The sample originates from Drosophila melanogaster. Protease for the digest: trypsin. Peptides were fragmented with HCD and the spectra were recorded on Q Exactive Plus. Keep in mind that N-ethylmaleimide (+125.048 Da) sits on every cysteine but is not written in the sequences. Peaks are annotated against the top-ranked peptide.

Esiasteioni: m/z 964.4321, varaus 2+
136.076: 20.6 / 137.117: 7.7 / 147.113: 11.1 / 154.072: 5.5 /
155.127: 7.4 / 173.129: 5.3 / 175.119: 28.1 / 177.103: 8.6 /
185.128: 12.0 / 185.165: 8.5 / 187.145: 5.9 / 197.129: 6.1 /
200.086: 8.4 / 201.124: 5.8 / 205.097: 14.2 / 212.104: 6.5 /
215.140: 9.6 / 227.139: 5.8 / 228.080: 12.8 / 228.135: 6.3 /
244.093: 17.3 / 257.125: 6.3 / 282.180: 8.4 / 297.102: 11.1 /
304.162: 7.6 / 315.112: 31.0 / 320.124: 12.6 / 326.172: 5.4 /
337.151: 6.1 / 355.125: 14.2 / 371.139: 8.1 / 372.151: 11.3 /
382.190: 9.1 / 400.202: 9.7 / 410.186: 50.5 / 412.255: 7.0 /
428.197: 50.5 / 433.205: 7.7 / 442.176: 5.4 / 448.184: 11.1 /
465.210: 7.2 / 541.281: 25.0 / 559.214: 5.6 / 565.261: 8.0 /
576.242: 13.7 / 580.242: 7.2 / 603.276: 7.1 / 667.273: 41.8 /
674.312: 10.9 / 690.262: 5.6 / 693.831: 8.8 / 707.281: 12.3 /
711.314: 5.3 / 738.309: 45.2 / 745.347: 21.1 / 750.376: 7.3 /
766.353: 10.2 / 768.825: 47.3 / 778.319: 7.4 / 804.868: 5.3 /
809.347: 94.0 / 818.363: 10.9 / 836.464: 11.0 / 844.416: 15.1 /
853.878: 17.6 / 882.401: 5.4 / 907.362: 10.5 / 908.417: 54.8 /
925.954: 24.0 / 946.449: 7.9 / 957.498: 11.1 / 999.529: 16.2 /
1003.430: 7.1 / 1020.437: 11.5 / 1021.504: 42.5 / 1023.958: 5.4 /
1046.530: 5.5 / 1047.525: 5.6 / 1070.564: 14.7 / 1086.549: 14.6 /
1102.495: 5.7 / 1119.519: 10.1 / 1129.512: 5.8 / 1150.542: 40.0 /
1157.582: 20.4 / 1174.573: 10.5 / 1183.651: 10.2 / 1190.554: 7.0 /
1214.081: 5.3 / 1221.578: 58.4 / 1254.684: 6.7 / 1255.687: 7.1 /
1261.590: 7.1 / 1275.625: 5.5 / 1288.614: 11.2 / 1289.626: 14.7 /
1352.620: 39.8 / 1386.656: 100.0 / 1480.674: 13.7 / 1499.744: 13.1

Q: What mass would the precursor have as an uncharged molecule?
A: 1926.850 Da [(m/z − 1.00728) × 2].

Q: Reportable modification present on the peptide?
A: Yes, namely oxidation on M14.

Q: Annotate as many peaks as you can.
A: 175.12 is y1; 304.16 is y2; 433.21 is y3; 580.24 is y4; 667.27 is y5; 738.31 is y6; 809.35 is y7; 908.42 is y8; 1021.50 is y9; 1150.54 is y10; 1221.58 is y11; 1352.62 is y12; 1480.67 is y13; 804.87 is y14(2+); 205.10 is b2; 320.12 is b3; 448.18 is b4; 576.24 is b5; 707.28 is b6; 778.32 is b7; 907.36 is b8; 1119.52 is b10; 1190.55 is b11; 1261.59 is b12; 603.28 is y5-CH4SO; 674.31 is y6-CH4SO; 745.35 is y7-CH4SO; 844.42 is y8-CH4SO; 957.50 is y9-CH4SO; 1086.55 is y10-CH4SO; 1157.58 is y11-CH4SO; 1288.61 is y12-CH4SO; 853.88 is y15-NH3(2+); 559.21 is b5-NH3; 690.26 is b6-NH3; 1003.43 is b9-NH3; 1102.50 is b10-NH3; 177.10 is a2; 244.09 is internal DQ; 257.13 is internal QQ; 372.15 is internal DQQ; 1289.63 is y12-CH4SO iso1

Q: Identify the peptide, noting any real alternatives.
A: GFDQQMAELVAASM[+15.9949]EER
Estimated probability: 99%

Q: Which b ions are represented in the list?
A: b2, b3, b4, b5, b6, b7, b8, b10, b11 and b12.

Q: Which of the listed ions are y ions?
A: y1, y2, y3, y4, y5, y6, y7, y8, y9, y10, y11, y12, y13 and y14.

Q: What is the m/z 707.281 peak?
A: m/z 707.281 is due to b6, that is, the first 6 residues (GFDQQM), charge 1+.

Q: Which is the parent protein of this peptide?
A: Thioredoxin reductase 1, mitochondrial (Trxr1, P91938), residues 329 to 345.